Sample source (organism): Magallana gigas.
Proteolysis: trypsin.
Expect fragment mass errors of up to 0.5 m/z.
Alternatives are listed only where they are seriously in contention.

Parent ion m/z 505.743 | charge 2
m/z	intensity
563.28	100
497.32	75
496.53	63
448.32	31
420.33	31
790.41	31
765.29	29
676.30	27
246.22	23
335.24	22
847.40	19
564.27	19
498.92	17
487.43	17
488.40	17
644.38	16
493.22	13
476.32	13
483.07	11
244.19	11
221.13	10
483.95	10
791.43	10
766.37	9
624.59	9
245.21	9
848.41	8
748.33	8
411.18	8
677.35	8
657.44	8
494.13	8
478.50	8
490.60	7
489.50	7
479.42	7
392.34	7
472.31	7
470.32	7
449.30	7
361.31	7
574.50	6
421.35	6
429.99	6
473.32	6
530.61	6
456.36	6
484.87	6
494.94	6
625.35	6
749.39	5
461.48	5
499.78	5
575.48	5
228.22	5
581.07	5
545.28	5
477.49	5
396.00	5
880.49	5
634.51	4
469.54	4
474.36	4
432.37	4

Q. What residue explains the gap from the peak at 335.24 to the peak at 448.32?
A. The gap amounts to 113.08; the matching residue is leucine or isoleucine (L/I) at residue mass 113.08.

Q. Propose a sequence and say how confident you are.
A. YGNISDDVK
ID confidence: very high
Also possible: none in contention

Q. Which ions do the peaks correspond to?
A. 563.28 y5, 496.53 prec-H2O++, 448.32 b4, 790.41 y7, 765.29 b7, 676.30 y6, 246.22 y2, 335.24 b3, 847.40 y8, 564.27 y5 isotope, 476.32 y4, 221.13 b2, 791.43 y7 isotope, 766.37 b7 isotope, 848.41 y8 isotope, 748.33 b7-NH3, 677.35 y6 isotope, 449.30 b4 isotope, 361.31 y3, 228.22 y2-H2O, 545.28 y5-H2O, 477.49 y4 isotope